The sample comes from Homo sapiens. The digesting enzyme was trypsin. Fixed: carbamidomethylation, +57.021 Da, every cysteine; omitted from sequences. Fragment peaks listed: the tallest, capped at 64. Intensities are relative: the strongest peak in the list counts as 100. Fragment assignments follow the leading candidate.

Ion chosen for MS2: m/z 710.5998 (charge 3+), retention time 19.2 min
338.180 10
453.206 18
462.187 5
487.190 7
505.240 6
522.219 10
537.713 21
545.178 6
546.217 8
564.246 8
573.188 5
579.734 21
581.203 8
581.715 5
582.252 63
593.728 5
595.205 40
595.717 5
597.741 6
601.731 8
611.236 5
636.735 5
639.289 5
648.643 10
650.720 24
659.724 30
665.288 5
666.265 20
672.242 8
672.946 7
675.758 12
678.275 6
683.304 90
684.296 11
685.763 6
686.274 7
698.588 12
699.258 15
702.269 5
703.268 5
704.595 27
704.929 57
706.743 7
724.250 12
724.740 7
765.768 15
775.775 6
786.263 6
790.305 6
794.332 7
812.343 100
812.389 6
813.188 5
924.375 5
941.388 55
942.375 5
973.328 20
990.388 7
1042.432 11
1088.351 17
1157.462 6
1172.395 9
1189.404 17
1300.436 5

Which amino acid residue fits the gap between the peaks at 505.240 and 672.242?
A residue mass of 166.998, that of serine (S) with phosphorylation, matches the observed gap of 167.002.

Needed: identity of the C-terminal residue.
R (arginine).

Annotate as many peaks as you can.
338.180 [y2 +YR] | 453.206 [y3 +D] | 582.252 [y4 +E] | 683.304 [y5 +T] | 812.343 [y6 +E] | 941.388 [y7 +E] | 1042.432 [y8 +T] | 1157.462 [y9 +D] | 636.735 [y10²⁺ +D] | 505.240 [b4] | 672.242 [b5 +S(+79.97)] | 973.328 [b8 +EGD] | 1088.351 [b9 +D] | 1189.404 [b10 +T] | 595.205 [b10²⁺] | 659.724 [b11²⁺ +E] | 724.250 [b12²⁺ +E] | 564.246 [y4-H2O] | 665.288 [y5-H2O] | 666.265 [y5-NH3] | 794.332 [y6-H2O] | 924.375 [y7-NH3] | 462.187 [y7-H2O²⁺] | 990.388 [b9-H3PO4] | 1172.395 [b10-NH3] | 546.217 [b10-H3PO4²⁺] | 1300.436 [b11-H2O] | 650.720 [b11-H2O²⁺] | 765.768 [b13-H2O²⁺] | 790.305 [b14-H3PO4²⁺] | 704.595 [p-H2O³⁺] | 704.929 [p-NH3³⁺]

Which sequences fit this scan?
  KFNDS(+79.97)EGDDTEETEDYR: 99%